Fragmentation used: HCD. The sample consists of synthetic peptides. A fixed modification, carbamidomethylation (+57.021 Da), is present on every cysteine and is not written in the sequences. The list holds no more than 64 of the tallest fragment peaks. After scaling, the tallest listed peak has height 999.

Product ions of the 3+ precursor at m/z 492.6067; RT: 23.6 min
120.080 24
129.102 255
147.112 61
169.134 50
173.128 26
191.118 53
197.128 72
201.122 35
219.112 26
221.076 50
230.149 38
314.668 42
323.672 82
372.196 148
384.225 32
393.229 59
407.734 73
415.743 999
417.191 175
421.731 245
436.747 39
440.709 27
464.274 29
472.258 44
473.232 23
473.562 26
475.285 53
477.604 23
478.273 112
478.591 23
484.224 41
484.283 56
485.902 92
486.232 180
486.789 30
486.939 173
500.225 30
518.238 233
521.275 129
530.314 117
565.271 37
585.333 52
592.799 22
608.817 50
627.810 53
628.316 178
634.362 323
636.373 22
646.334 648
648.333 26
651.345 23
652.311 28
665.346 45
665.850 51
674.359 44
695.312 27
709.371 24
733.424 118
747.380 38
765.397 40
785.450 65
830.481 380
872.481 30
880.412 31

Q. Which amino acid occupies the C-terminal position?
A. Lysine, i.e. K.

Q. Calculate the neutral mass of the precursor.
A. Taking the proton mass 1.00728 off the m/z and then multiplying by 3 gives 1474.798 Da.

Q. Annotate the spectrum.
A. y1-H2O 129.102 | y1 147.112 | internal PV-CO 169.134 | internal PV 197.128 | internal TK 230.149 | b5-H2O++ 314.668 | b5++ 323.672 | b6++ 372.196 | y7++ 415.743 | b3 417.191 | b7++ 421.731 | b8++ 478.273 | b4-H2O 500.225 | b4 518.238 | y4 521.275 | y9++ 530.314 | b10++ 608.817 | y5 634.362 | b5 646.334 | y11-H2O++ 651.345 | y6 733.424 | y7 830.481

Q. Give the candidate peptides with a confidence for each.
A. RMETKPVITCLK
ID confidence: near certain
Other possibilities: nothing close

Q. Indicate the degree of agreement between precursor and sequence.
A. The mass error is -1.2 ppm, as the calculated m/z is 492.6073.